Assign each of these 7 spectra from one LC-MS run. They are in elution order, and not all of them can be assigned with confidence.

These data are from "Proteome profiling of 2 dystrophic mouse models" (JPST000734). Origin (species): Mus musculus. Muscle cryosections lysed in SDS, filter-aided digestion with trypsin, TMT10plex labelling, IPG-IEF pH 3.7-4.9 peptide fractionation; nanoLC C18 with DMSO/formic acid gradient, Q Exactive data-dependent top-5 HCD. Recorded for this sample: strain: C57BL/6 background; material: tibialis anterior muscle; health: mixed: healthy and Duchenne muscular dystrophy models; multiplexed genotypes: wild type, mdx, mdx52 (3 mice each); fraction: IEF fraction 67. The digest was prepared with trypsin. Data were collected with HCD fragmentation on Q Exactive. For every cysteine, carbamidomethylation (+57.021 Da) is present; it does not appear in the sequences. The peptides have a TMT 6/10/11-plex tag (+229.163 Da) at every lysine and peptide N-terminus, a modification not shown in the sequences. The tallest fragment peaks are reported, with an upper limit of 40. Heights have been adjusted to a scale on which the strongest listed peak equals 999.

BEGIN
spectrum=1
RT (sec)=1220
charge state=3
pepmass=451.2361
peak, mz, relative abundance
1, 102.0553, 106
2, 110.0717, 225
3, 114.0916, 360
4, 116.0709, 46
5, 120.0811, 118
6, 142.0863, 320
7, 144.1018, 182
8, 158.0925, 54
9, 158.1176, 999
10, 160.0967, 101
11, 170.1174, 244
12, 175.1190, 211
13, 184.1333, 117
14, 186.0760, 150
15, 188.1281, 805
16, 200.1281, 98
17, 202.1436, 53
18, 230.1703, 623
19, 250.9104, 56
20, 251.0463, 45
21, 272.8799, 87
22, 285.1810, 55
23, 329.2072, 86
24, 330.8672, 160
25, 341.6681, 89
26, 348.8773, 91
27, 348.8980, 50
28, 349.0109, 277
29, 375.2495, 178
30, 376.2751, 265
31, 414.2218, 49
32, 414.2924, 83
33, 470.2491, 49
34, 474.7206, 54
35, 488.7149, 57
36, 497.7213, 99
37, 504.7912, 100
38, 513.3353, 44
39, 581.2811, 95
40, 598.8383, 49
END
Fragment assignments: cleaved tag = 230.1703, y1 = 376.2751, imm H = 110.0717, imm E = 102.0553, b3 = 581.2811, b2 = 414.2924, b6 2+ = 488.7149, y2 = 513.3353
Putative peptide: LAEEEHK plus a calcium ion in place of two protons (+37.947 Da), site not determined (confidence 40%)

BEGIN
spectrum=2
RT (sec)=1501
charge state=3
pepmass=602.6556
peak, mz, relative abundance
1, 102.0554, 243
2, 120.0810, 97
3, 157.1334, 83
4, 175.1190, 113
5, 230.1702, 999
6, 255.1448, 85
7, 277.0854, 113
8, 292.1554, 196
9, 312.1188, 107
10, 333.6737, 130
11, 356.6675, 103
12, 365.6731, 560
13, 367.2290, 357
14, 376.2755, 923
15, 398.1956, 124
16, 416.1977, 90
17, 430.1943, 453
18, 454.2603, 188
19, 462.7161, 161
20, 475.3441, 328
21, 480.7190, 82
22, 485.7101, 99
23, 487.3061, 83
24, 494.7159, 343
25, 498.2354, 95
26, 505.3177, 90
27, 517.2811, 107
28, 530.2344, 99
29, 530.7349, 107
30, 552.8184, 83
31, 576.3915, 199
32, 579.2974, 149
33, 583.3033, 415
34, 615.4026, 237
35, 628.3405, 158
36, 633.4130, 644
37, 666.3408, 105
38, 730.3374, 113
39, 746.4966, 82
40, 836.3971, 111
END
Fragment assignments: cleaved tag = 230.1702, y1 = 376.2755, y4 = 633.4130, b4 2+ = 365.6731, b5 2+ = 430.1943, b3 = 583.3033, b1 = 367.2290, b6 2+ = 494.7159, y2 = 475.3441, imm E = 102.0554, y4-H2O = 615.4026, y3 = 576.3915, b3 2+ = 292.1554, b2 = 454.2603, EM[Oxidation] internal = 277.0854, b4 = 730.3374, b7 2+ iso1 = 530.7349, b4-CH4SO = 666.3408, b4-H2O 2+ = 356.6675, b7 2+ = 530.2344, b6-H2O 2+ = 485.7101, y5 = 746.4966
Putative peptide: HSEM[Oxidation]EEAIGTVK selected as M+1 (confidence 99%)
Protein: Serine/threonine-protein kinase MRCK beta (Cdc42bpb, Q7TT50); Protein positions: 748-759

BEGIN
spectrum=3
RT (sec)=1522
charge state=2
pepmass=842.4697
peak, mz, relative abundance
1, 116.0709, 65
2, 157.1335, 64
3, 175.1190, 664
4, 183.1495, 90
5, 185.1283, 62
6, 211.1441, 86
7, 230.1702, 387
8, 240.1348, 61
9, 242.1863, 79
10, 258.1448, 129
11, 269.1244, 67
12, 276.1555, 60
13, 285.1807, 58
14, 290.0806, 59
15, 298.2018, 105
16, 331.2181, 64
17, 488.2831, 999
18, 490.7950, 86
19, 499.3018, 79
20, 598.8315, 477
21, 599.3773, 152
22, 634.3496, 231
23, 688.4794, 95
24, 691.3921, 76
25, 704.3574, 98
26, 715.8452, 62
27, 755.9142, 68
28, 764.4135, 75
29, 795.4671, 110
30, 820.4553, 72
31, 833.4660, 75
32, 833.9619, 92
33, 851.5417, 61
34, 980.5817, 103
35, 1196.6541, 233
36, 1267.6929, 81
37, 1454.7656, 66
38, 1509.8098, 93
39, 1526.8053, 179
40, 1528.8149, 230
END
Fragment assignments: y4 = 488.2831, y1 = 175.1190, b6 2+ = 598.8315, cleaved tag = 230.1702, b6 = 1196.6541, b7 2+ = 634.3496, b4 = 980.5817, y6 = 704.3574, b2 = 688.4794, b9 = 1509.8098, prec-NH3 2+ = 833.9619, b7 = 1267.6929, prec-H2O 2+ = 833.4660, AI-CO internal = 157.1335, b1 = 331.2181, AI internal = 185.1283, b3 = 851.5417
Putative peptide: TKYETDAIQ[Deamidated]R (confidence 98%)

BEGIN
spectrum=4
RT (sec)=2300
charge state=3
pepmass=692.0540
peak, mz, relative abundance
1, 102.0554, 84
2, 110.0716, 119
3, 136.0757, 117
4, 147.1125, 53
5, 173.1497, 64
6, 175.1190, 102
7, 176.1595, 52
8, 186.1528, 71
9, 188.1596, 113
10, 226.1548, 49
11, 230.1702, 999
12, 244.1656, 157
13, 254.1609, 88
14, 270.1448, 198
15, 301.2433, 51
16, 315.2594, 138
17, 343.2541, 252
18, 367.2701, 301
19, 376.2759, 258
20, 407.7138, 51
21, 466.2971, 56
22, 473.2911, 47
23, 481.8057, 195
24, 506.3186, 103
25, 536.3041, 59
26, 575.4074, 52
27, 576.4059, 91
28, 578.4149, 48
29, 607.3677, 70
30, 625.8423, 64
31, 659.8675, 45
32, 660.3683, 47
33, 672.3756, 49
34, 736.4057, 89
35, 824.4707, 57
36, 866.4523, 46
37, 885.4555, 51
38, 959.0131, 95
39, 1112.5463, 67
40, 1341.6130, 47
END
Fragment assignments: cleaved tag = 230.1702, y2 2+ = 367.2701, y1 = 376.2759, b1 = 343.2541, y4 2+ = 481.8057, a1 = 315.2594, imm Y = 136.0757, b2 = 506.3186, b4 = 736.4057, imm E = 102.0554, b3 = 607.3677, b7 = 1112.5463, y6-NH3 2+ = 625.8423, b9 = 1341.6130, y4-NH3 2+ = 473.2911, y10 2+ = 866.4523
Putative peptide: LYTEAW[Trp->Kynurenin]DNDKK (confidence 85%)
Protein: Nebulin (Neb, A0A571BF58); Protein positions: 3689-3699

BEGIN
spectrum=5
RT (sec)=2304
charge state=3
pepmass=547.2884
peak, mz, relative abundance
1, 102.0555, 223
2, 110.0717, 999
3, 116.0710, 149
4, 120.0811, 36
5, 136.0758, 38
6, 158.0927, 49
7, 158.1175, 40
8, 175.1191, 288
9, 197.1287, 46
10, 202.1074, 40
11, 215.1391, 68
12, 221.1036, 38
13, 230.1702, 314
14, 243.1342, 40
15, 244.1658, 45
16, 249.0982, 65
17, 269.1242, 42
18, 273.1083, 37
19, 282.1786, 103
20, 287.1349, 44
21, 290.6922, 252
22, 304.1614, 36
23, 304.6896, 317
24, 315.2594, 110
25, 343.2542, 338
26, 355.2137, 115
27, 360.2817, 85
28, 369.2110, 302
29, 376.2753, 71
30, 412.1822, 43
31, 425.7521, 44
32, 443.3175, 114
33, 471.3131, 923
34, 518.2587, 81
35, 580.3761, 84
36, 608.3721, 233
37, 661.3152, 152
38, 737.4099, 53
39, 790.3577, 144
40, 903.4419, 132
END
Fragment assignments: imm H = 110.0717, b2 = 471.3131, b1 = 343.2542, b3 2+ = 304.6896, cleaved tag = 230.1702, b4 2+ = 369.2110, y1 = 175.1191, b3 = 608.3721, imm E = 102.0555, y5 = 661.3152, y6 = 790.3577, y7 = 903.4419, a2 = 443.3175, a1 = 315.2594, a3 = 580.3761, y4 = 518.2587, EL-CO internal = 215.1391, b4 = 737.4099, y1-NH3 = 158.0927, b5 2+ = 425.7521, y2-NH3 = 287.1349, EL internal = 243.1342, EE[Methyl] internal = 273.1083, y2 = 304.1614
Putative peptide: IQHELEE[Methyl]AE[Methyl]ER (confidence 45%) or LQHELEE[Methyl]AE[Methyl]ER (confidence 45%)

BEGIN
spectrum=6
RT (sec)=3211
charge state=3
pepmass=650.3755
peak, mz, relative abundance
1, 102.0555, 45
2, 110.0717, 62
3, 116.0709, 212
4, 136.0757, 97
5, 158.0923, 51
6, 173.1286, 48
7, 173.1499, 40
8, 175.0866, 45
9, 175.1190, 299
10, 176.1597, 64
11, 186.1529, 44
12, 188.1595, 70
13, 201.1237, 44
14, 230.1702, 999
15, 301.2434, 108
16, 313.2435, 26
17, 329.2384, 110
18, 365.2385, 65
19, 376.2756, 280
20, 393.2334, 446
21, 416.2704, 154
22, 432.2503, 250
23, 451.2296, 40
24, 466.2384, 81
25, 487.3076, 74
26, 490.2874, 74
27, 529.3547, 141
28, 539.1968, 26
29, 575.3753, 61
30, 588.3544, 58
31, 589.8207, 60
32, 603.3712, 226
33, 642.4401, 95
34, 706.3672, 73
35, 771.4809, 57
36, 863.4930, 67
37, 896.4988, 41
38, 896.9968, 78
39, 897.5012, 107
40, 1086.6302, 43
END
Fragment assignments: cleaved tag = 230.1702, y1 = 175.1190, y4 2+ = 432.2503, b2 = 416.2704, b3 = 529.3547, b1 = 329.2384, a1 = 301.2434, b4 = 642.4401, y4 = 863.4930, y7 2+ = 589.8207, b5 = 771.4809, y1-NH3 = 158.0923, imm E = 102.0555, b8 = 1086.6302
Putative peptide: VSILESLDKW[Oxidation]ER (confidence 75%)

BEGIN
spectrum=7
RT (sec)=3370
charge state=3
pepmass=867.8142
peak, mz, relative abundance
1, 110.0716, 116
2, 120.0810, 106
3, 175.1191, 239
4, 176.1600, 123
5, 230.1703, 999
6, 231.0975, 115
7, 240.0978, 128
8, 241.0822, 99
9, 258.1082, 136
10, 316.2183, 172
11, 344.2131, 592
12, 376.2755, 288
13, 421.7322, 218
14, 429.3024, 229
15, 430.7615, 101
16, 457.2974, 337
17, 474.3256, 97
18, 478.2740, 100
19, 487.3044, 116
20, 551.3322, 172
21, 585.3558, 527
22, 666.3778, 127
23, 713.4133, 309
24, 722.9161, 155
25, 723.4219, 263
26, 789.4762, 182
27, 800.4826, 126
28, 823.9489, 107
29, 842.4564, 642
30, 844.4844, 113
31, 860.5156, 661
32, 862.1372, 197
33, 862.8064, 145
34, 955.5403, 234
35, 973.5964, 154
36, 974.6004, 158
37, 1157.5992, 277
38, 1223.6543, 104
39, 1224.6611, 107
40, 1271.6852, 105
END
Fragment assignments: cleaved tag = 230.1703, y6 = 860.5156, b5 = 842.4564, b1 = 344.2131, b3 = 585.3558, b2 = 457.2974, b4 = 713.4133, b8 = 1157.5992, y11 2+ iso1 = 723.4219, y1 = 175.1191, b6 = 955.5403, a2 = 429.3024, prec-NH3 3+ = 862.1372, y5 = 789.4762, a1 = 316.2183, y8 2+ = 551.3322, y7 iso1 = 974.6004, y11 2+ = 722.9161, y7 = 973.5964, QE internal = 258.1082, QE-H2O internal = 240.0978, y10 2+ = 666.3778, y7 2+ = 487.3044, TE internal = 231.0975, y13 2+ = 823.9489, y6 2+ = 430.7615
Putative peptide: NLQQEISDLTEQIAE[Methyl]GGKR (confidence 85%)